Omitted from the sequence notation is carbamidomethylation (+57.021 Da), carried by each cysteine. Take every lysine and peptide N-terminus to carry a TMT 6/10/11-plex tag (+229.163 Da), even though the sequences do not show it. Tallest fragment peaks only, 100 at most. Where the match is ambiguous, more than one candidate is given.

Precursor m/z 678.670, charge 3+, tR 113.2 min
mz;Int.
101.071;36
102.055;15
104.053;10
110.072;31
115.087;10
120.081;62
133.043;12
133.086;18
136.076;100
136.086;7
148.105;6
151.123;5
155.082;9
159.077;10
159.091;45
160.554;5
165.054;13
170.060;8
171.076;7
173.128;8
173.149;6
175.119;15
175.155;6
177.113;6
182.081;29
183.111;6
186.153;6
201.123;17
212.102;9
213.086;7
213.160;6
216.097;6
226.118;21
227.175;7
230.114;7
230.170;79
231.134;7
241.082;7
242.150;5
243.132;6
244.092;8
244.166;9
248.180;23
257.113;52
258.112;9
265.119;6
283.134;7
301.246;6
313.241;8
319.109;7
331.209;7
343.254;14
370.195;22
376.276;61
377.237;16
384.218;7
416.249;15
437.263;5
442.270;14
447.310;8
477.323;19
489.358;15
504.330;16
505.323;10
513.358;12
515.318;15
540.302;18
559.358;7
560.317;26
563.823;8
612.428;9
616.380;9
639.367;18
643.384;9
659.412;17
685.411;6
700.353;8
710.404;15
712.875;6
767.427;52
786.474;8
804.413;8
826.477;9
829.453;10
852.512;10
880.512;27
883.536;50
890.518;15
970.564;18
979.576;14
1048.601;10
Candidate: FYVAGLVSWGPQCGTY - confident, 99%
Bonds covered: 9 of 15
Neutral mass: 2032.988 Da
Specificity: one end was not made by the enzyme
Order taken from the database: S8-G14
Fragment assignments:
136.08 Imm-Y
230.17 cleaved tag
120.08 Imm-F
767.43 b5
159.09 Imm-W
101.07 Imm-Q
182.08 y1
880.51 b6
540.30 b2
639.37 b3
377.24 b1
710.40 b4
979.58 b7
133.04 Imm-C(cam)
852.51 a6
1048.60 b8-18
283.13 y2
319.11 internal-CGT
265.12 y2-18
242.15 internal-AGL

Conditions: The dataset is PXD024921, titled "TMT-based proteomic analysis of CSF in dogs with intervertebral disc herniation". The sample under study is from Canis lupus familiaris. Experimental condition: material: cerebrospinal fluid; multiplexed groups: intervertebral disc herniation and healthy control, with pooled internal standard. Proteolysis: trypsin. Mass spectrometer used: Q Exactive Plus.